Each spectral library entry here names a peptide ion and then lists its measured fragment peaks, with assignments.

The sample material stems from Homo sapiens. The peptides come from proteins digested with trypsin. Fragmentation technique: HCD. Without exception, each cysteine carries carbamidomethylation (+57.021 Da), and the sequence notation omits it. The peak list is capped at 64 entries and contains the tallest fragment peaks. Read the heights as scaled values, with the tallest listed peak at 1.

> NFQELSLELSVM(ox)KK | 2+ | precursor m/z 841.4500
120.083 / 0.09 (F immonium) | 129.104 / 0.04 (y1-H2O) |
132.680 / 0.03 | 147.115 / 0.04 (y1) |
175.122 / 0.07 | 201.126 / 0.05 |
212.106 / 0.04 | 215.784 / 0.03 |
230.117 / 0.04 | 232.064 / 0.04 |
234.127 / 0.25 (a2) | 241.086 / 0.03 |
243.136 / 0.10 | 258.112 / 0.06 |
258.454 / 0.03 | 259.095 / 0.04 |
262.122 / 0.07 (b2) | 275.209 / 0.04 (y2) |
276.139 / 0.05 | 284.014 / 0.04 |
330.868 / 0.04 | 354.171 / 0.06 |
357.186 / 0.04 | 372.180 / 0.15 |
390.182 / 0.22 (b3) | 422.252 / 0.05 (y3) |
450.237 / 0.05 | 483.214 / 0.06 |
496.998 / 0.05 | 500.384 / 0.05 |
501.230 / 0.15 | 519.227 / 0.22 (b4) |
544.355 / 0.05 (y5-CH4SO) | 553.353 / 1.00 |
555.365 / 0.04 | 608.354 / 0.07 (y5) |
614.311 / 0.07 (b5-H2O) | 615.299 / 0.05 |
631.327 / 0.07 | 701.343 / 0.06 (b6-H2O) |
702.389 / 0.08 (y12-NH3++) | 710.901 / 0.05 (y12++) |
719.333 / 0.05 | 721.438 / 0.05 (y6) |
749.362 / 0.06 | 809.944 / 0.05 |
832.938 / 0.06 (p-NH3++) | 833.429 / 0.05 |
850.485 / 0.08 (y7) | 871.483 / 0.06 |
963.551 / 0.08 (y8) | 986.604 / 0.14 (y9-CH4SO) |
1026.238 / 0.06 | 1050.605 / 0.35 (y9) |
1097.511 / 0.07 | 1116.037 / 0.05 |
1128.618 / 0.70 | 1163.687 / 0.18 (y10) |
1237.560 / 0.05 | 1292.716 / 0.18 (y11) |
1485.404 / 0.06
How sure: firm

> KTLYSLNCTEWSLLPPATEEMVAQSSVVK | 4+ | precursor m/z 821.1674
102.055 / 0.11 (E immonium) | 104.053 / 0.13 (M immonium) |
120.081 / 0.25 | 129.102 / 0.24 (y1-H2O) |
130.065 / 0.57 | 130.086 / 0.09 (y1-NH3) |
136.075 / 0.19 (Y immonium) | 147.112 / 0.20 (y1) |
159.091 / 0.40 (W immonium) | 170.060 / 0.06 |
173.128 / 0.04 (y3++) | 175.118 / 0.04 |
183.149 / 0.07 | 200.103 / 0.03 (internal AQ) |
201.122 / 0.09 (internal SL) | 203.120 / 0.03 |
219.149 / 0.16 | 246.181 / 0.17 (y2) |
247.143 / 0.04 | 266.150 / 0.12 (internal PPA) |
349.185 / 0.11 | 367.196 / 0.07 (internal PPAT) |
369.187 / 0.03 | 432.279 / 0.09 (y4) |
478.226 / 0.04 (internal YSLN) | 496.238 / 0.11 (internal PPATE) |
506.295 / 0.04 (b4) | 519.313 / 0.16 (y5) |
593.314 / 0.03 | 605.780 / 0.03 |
625.283 / 0.29 (internal PPATEE) | 630.346 / 0.08 (y6-NH3) |
647.370 / 0.19 (y6) | 706.410 / 0.06 (b6) |
718.408 / 0.51 (y7) | 733.337 / 0.03 (b12-H2O++) |
738.372 / 0.07 (y14++) | 742.849 / 0.03 |
756.318 / 0.14 | 763.400 / 0.03 |
777.893 / 0.14 (y15-H2O++) | 786.898 / 1.00 (y15++) |
790.376 / 0.04 (b13-NH3++) | 798.884 / 0.03 (b13++) |
817.477 / 0.19 (y8) | 855.390 / 0.18 |
889.447 / 0.06 | 896.448 / 0.03 |
926.420 / 0.08 | 935.440 / 0.03 |
948.512 / 0.12 (y9) | 1054.459 / 0.03 |
1077.550 / 0.07 (y10) | 1109.018 / 0.09 |
1109.536 / 0.06 | 1210.578 / 0.19 (b10) |
1211.548 / 0.11 | 1310.616 / 0.03 |
1336.598 / 0.09 | 1466.662 / 0.04 (b12-NH3) |
1475.704 / 0.07 | 1572.773 / 0.07 (y15) |
1709.867 / 0.14 (b14) | 1710.826 / 0.10
How sure: firm